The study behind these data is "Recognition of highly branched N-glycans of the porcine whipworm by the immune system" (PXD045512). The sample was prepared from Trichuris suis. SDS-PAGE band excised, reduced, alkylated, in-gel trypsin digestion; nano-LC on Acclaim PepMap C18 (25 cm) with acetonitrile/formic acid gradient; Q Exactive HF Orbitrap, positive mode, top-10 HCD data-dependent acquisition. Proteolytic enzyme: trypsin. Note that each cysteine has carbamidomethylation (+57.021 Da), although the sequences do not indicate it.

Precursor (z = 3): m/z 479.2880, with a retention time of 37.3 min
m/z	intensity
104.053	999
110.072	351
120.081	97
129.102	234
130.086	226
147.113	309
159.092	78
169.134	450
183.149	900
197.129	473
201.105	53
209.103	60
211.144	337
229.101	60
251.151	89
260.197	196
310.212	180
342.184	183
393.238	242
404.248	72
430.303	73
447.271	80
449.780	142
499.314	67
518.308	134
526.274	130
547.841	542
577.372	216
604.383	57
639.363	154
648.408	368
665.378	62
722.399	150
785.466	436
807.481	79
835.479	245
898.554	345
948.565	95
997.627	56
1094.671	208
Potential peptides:
1. MPLPVIHAFGILK - very strong
Chemical formula: C70H114N16O14S
Precursor mass error: +0.0 ppm
Matched intensity: 89%
Observed mass: 1434.842 Da
Stretches of unproven order: M1-P2, G10-I11
Marked peaks:
104.053: Imm-M
110.072: Imm-H
120.081: Imm-F
129.102: y1-H2O
130.086: y1-NH3
147.113: y1
169.134: int PV-CO
183.149: int PL-CO
197.129: int PV
201.105: a2
209.103: int HA
211.144: int PL
229.101: b2
251.151: int IH
260.197: y2
310.212: int LPV
342.184: b3
393.238: y7++
430.303: y4
447.271: int PVIH
449.780: y8++
499.314: y9++
518.308: int PVIHA
547.841: y10++
577.372: y5
604.383: y11++
648.408: y6
665.378: int PVIHAF
785.466: y7
898.554: y8
997.627: y9
1094.671: y10